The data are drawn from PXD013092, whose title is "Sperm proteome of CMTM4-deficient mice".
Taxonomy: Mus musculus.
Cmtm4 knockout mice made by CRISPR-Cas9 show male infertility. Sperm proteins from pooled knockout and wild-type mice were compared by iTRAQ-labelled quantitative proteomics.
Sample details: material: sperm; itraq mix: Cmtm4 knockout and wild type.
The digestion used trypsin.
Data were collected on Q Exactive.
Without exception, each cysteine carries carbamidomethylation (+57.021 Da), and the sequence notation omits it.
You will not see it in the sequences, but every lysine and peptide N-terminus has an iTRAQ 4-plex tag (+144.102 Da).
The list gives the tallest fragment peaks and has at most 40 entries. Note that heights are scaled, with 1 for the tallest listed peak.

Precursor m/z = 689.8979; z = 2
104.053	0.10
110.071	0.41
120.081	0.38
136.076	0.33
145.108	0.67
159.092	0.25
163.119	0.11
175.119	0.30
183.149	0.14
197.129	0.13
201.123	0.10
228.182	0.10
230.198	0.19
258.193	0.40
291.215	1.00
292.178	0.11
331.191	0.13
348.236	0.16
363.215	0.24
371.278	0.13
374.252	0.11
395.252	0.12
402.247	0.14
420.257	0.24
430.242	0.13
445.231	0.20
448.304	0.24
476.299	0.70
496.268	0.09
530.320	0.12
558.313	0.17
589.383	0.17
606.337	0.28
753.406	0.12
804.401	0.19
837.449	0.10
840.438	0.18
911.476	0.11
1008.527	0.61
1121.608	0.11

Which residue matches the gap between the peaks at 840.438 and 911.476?
The interval measures 71.038 and matches alanine (A), residue mass 71.037.

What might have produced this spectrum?
LLPASFWEK
Probability: 0.99
Next best: none

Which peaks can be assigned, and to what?
120.08 Imm-F, 145.11 whole tag, 159.09 Imm-W, 230.20 a1+, 258.19 b1+, 291.22 y1+, 371.28 b2+, 402.25 y2-H2O+, 420.26 y2+, 606.34 y3+, 753.41 y4+, 840.44 y5+, 911.48 y6+, 1008.53 y7+, 1121.61 y8+

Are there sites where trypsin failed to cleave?
No missed cleavages.

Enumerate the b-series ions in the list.
b1 and b2.